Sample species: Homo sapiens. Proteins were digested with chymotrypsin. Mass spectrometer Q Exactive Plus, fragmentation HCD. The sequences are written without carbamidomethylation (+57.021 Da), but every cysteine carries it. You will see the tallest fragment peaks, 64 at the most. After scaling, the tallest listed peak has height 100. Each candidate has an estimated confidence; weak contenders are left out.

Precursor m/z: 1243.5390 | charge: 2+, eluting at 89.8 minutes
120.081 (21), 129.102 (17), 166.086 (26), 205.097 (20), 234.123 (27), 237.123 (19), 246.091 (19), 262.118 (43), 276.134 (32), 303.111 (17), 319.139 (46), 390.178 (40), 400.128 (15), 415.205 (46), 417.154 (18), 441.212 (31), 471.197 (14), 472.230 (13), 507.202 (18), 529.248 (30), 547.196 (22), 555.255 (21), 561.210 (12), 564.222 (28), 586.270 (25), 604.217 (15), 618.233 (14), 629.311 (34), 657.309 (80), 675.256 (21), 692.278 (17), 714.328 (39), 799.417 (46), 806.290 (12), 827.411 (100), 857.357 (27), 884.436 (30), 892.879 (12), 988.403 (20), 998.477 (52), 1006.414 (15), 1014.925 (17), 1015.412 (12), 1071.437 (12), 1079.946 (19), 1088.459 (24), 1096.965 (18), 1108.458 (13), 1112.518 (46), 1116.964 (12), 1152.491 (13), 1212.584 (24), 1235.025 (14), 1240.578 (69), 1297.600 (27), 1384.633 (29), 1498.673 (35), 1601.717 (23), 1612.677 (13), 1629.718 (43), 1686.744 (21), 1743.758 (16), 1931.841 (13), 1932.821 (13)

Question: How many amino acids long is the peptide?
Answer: Its length is 27 residues.

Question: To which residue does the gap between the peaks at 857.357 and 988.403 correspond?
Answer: The distance between the peaks is 131.046, which fits the residue mass of methionine (M), 131.040.

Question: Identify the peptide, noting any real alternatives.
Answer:
1. GNSRGGGAGLGNNQGSNMGGGMNFGAF, very high

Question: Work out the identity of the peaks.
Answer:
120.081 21 Imm-F
129.102 17 ?
166.086 26 y(1)
205.097 20 internal FG
234.123 27 internal NF-CO
237.123 19 y(2)
246.091 19 internal NM
262.118 43 internal NF
276.134 32 y(3)-H2O
303.111 17 internal NMG
319.139 46 internal NFG
390.178 40 internal NFGA
400.128 15 ?
415.205 46 b(4)
417.154 18 ?
441.212 31 y(4)
471.197 14 ?
472.230 13 b(5)
507.202 18 ?
529.248 30 b(6)
547.196 22 ?
555.255 21 y(5)
561.210 12 ?
564.222 28 ?
586.270 25 b(7)
604.217 15 ?
618.233 14 ?
629.311 34 a(8)
657.309 80 b(8)
675.256 21 ?
692.278 17 ?
714.328 39 b(9)
799.417 46 a(10)
806.290 12 ?
827.411 100 b(10)
857.357 27 y(9)
884.436 30 b(11)
892.879 12 ?
988.403 20 y(10)
998.477 52 b(12)
1006.414 15 ?
1014.925 17 b(23)-NH3 2+
1015.412 12 ?
1071.437 12 ?
1079.946 19 ?
1088.459 24 b(24)-NH3 2+
1096.965 18 b(24) 2+
1108.458 13 ?
1112.518 46 b(13)
1116.964 12 b(25)-NH3 2+
1152.491 13 b(26)-NH3 2+
1212.584 24 a(14)
1235.025 14 p-NH3 2+
1240.578 69 b(14)
1297.600 27 b(15)
1384.633 29 b(16)
1498.673 35 b(17)
1601.717 23 a(18)
1612.677 13 b(18)-NH3
1629.718 43 b(18)
1686.744 21 b(19)
1743.758 16 b(20)
1931.841 13 ?
1932.821 13 ?

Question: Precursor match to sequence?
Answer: By calculation the m/z is 1243.5378, which means an error of +0.9 ppm.

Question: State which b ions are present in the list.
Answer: b4, b5, b6, b7, b8, b9, b10, b11, b12, b13, b14, b15, b16, b17, b18, b19, b20 and b24.

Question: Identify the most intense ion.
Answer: The ion observed at m/z 827.411 is b(10). It represents the first 10 residues (GNSRGGGAGL), charge 1+.